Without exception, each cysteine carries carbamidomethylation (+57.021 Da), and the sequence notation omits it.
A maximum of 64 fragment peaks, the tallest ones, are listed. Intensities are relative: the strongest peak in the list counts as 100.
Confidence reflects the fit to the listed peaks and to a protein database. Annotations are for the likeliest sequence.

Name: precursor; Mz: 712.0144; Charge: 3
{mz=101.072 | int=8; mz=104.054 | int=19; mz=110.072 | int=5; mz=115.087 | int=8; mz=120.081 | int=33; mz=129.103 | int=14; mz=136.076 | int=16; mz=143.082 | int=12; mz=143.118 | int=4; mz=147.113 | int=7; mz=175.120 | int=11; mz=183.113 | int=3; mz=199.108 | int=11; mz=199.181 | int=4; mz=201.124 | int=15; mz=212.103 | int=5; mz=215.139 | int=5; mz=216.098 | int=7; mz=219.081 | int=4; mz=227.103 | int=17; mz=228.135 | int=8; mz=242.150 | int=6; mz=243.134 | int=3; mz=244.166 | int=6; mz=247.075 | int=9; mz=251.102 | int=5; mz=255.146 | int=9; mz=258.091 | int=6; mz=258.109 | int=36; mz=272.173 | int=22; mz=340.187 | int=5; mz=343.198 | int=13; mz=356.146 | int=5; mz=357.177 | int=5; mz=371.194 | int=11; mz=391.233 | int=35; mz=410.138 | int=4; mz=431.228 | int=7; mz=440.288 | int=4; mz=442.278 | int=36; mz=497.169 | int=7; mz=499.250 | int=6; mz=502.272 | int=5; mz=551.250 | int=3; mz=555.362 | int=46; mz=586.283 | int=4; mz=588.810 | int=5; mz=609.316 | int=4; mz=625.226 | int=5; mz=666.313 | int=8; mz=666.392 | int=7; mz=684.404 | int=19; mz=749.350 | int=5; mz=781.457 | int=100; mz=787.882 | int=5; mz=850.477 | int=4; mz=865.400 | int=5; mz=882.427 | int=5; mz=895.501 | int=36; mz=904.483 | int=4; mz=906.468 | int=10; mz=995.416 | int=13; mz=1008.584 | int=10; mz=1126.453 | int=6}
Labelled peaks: y1 +R = 175.120, y2 +P = 272.173, y4 +GL = 442.278, y5 +L = 555.362, y6 +E = 684.404, y7 +P = 781.457, y7(2+) = 391.233, y8 +N = 895.501, y9 +L = 1008.584, y15(2+) = 882.427, b2 +AA = 143.082, b3 +D = 258.109, b4 +I = 371.194, b5 +Q = 499.250, b6 +S = 586.283, b7 +Y = 749.350, b9 +MD = 995.416, b10 +M = 1126.453, y2-NH3 = 255.146, y6-H2O = 666.392, a2 = 115.087, a4 = 343.198, internal-PE-CO = 199.108, internal-NP = 212.103, internal-EL-CO = 215.139, internal-QS = 216.098, internal-MD-CO = 219.081, internal-PE = 227.103, internal-LN = 228.135, internal-IQ = 242.150, internal-EL = 243.134, internal-MD = 247.075, internal-SY = 251.102, internal-PEL = 340.187, internal-DIQ = 357.177, internal-YMD = 410.138, internal-SYMD = 497.169, Imm-Q = 101.072, Imm-M = 104.054, Imm-Y = 136.076
ID: AADIQSYMDMLNPELGLPR, 99%
PTMs: none | Formula: C92H148N24O30S2 | Error: -1.0 ppm | Bonds covered: 15 of 18 | Taxon: Homo sapiens

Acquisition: Sample organism: Homo sapiens. Sample details: material: kidney tissue; method: LC-MS/MS, Q Exactive HF. Digestion of the proteins employed trypsin. Fragmentation type: HCD.